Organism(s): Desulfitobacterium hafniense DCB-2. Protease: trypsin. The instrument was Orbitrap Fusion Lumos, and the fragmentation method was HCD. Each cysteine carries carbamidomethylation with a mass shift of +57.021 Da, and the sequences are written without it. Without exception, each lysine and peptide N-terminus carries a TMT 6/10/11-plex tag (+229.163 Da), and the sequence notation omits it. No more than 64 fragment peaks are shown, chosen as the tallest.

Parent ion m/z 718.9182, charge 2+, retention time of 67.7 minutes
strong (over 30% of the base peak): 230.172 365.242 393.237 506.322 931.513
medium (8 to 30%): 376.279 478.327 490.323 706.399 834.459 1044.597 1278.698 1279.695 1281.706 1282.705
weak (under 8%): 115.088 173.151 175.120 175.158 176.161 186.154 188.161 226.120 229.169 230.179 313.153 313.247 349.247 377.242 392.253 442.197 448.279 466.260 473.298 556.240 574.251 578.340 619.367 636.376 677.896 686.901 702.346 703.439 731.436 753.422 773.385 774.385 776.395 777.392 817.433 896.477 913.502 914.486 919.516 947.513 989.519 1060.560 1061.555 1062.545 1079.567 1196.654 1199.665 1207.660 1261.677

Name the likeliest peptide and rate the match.
YLPQSENK
Estimated confidence: 99%

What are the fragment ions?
{"tag ion": 230.172, "b1": 393.237, "y6": 931.513, "b2": 506.322, "a1": 365.242, "y4": 706.399, "y7": 1044.597, "a2": 478.327, "y2": 490.323, "y1": 376.279, "y5": 834.459, "int PQ": 226.120, "y3": 619.367, "y5-NH3": 817.433, "y6-H2O": 913.502, "y6-NH3": 914.486, "b4": 731.436, "b6": 947.513, "y6(2+)": 466.260, "int PQS": 313.153, "int PQSE": 442.197, "b7": 1061.555, "y2-NH3": 473.298, "a6": 919.516, "a4": 703.439, "int PQSEN": 556.240}